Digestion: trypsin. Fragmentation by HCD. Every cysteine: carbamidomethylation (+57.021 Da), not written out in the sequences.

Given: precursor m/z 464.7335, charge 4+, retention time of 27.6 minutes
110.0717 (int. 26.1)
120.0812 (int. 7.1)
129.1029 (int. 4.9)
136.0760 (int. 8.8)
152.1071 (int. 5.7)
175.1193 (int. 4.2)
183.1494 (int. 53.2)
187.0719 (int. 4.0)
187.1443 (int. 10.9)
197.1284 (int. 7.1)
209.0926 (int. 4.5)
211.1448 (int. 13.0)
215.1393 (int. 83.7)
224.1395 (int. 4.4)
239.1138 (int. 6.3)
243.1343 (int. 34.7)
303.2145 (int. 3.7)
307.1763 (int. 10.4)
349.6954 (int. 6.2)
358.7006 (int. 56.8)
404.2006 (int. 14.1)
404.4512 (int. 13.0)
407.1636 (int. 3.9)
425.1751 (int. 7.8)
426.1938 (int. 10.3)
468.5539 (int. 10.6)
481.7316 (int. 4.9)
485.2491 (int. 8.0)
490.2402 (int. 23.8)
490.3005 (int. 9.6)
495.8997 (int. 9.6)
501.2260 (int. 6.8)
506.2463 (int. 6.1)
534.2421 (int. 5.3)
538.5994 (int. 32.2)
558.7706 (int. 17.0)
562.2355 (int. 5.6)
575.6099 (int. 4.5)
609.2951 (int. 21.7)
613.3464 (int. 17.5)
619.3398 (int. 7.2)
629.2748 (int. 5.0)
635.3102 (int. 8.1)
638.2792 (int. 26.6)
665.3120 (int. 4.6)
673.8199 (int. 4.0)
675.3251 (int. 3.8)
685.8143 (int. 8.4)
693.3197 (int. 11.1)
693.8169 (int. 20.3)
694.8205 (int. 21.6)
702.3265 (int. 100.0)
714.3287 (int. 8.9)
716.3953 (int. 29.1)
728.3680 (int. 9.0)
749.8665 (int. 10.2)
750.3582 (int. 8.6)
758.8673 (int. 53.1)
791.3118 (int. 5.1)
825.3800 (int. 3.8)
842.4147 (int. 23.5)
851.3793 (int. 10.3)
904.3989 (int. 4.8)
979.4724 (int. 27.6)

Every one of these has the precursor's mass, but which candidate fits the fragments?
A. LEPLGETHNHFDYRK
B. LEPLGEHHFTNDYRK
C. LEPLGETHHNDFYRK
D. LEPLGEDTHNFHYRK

LEPLGETHHNDFYRK, listed as C. How many b and y ions match? 13 for A, 9 for B, 16 for C and 9 for D.

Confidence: very strong, 99%
Assigned peaks:
* 702.3265 = y11 2+
* 215.1393 = a2
* 183.1494 = internal PL-CO
* 758.8673 = y12 2+
* 243.1343 = b2
* 538.5994 = y13 3+
* 979.4724 = y7
* 110.0717 = immonium H
* 490.2402 = y7 2+
* 842.4147 = y6
* 609.2951 = y9 2+
* 693.8169 = y11-NH3 2+
* 613.3464 = y4
* 558.7706 = y8 2+
* 404.2006 = y13 4+
* 211.1448 = internal PL
* 404.4512 = y13 4+ isotope
* 693.3197 = y11-H2O 2+
* 468.5539 = y11 3+
* 307.1763 = y4 2+
* 749.8665 = y12-H2O 2+
* 728.3680 = y5
* 136.0760 = immonium Y
* 750.3582 = y12-NH3 2+
* 425.1751 = internal GETH
* 120.0812 = immonium F
* 239.1138 = internal TH
* 506.2463 = y12 3+
* 129.1029 = y1-H2O
* 481.7316 = y7-NH3 2+
* 187.0719 = internal GE
* 673.8199 = y10 2+
* 303.2145 = y2